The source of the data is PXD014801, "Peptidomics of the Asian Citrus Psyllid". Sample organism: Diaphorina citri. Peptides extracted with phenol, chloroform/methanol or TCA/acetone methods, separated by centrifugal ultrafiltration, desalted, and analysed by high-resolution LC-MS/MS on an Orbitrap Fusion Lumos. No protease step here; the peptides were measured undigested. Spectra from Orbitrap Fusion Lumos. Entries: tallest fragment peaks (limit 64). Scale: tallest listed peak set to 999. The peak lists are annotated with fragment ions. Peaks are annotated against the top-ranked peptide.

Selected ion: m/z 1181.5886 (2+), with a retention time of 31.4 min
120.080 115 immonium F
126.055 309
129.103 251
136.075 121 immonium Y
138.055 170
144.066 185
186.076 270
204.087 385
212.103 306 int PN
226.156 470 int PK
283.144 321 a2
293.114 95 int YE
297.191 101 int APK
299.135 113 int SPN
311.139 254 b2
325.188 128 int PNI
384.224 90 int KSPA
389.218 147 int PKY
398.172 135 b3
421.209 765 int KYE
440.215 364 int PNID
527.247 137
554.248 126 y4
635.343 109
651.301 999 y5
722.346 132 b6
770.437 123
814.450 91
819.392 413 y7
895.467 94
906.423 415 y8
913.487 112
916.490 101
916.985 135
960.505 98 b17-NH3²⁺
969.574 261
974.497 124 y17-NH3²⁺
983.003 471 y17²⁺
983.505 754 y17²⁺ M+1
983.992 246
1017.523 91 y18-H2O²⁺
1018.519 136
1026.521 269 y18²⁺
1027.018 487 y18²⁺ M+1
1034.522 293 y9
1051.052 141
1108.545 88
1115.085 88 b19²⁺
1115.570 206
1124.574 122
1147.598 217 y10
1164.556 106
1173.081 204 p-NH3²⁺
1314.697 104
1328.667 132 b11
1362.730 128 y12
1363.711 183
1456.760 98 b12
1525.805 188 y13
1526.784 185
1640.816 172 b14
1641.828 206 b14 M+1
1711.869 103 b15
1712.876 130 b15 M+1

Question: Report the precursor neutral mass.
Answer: With 1.00728 as the proton mass, (m/z − 1.00728) × 2 = 2361.163 Da.

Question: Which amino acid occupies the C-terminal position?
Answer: Aspartate, i.e. D.

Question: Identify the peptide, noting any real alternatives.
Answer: FYSPNIDYSKIKSPAPKYED (high, 99%)

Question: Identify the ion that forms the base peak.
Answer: m/z 651.301 is identified as y5, representing the last 5 residues (PKYED), charge 1+.